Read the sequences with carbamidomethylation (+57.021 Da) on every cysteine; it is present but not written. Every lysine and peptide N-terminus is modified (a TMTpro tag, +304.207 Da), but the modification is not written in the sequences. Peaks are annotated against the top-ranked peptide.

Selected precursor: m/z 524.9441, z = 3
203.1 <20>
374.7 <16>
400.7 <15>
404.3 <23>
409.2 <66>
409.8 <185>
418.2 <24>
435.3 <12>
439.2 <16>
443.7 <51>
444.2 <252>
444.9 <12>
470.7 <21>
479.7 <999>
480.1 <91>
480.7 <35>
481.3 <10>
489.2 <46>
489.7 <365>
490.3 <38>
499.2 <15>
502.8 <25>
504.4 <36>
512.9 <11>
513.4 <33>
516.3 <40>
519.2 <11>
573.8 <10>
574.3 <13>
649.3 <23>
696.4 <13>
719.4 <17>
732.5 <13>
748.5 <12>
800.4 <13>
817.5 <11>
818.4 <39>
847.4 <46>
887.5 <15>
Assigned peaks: 409.2 -> y3+ +YAR, 649.3 -> b3+ +TEN, 489.7 -> b6++ +VET, 404.3 -> y7-H2O++
Suggested sequence: TENVETSVYAR
How sure: 0.90
Mods: only the fixed ones; Precursor error: -0.7 ppm; Intensity explained: 18%; Backbone bonds with an ion: 3 of 10; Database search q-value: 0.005; Precursor neutral mass: 1571.810 Da

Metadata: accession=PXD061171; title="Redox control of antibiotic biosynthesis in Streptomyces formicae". Sample source (organism): Streptomyces formicae. Sample details: material: whole-cell biomass; medium: SFM agar; time: 5 days growth. Digestion of the proteins employed trypsin. For these measurements the instrument was Orbitrap Eclipse and fragmentation was done by CID. MS2 resolution: low (0.5 m/z tolerance).